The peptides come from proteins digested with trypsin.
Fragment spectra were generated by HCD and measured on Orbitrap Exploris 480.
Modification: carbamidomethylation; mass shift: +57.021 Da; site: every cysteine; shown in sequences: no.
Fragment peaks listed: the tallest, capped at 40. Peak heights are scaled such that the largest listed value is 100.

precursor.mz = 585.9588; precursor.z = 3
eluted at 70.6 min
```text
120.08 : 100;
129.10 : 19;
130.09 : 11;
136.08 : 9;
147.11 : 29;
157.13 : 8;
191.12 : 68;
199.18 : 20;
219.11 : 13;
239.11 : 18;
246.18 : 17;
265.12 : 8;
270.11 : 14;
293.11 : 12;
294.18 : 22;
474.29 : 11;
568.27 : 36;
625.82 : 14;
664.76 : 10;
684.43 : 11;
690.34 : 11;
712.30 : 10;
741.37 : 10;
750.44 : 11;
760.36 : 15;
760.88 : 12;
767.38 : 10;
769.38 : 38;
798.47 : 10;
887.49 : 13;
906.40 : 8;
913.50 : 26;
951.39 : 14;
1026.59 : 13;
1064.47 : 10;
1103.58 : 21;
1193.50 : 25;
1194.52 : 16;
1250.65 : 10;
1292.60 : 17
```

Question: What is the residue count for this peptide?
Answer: Peptide length = 15 residues.

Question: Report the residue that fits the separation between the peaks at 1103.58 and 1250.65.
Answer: Difference 147.07, in line with phenylalanine (F) (residue mass 147.07).

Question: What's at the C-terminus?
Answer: K = lysine.

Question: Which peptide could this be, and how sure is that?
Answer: AFGTEFTDHYIEVVK, high, 99%

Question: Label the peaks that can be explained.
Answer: 120.08 is imm. F; 129.10 is y1-H2O; 130.09 is y1-NH3; 136.08 is imm. Y; 147.11 is y1; 191.12 is a2; 219.11 is b2; 246.18 is y2; 474.29 is y4; 625.82 is y10 2+; 690.34 is y11 2+; 750.44 is y6; 760.36 is y13-H2O 2+; 769.38 is y13 2+; 887.49 is y7; 1103.58 is y9; 1250.65 is y10

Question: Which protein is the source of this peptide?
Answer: Atypical kinase COQ8B, mitochondrial (Coq8b, Q6AY19), residues 388 to 402; number of other genes with the same peptide: 1.

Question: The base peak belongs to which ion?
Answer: Peak at m/z 120.08, assigned imm. F: the immonium ion of phenylalanine.

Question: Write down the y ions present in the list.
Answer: y1, y2, y4, y6, y7, y9, y10, y11 and y13.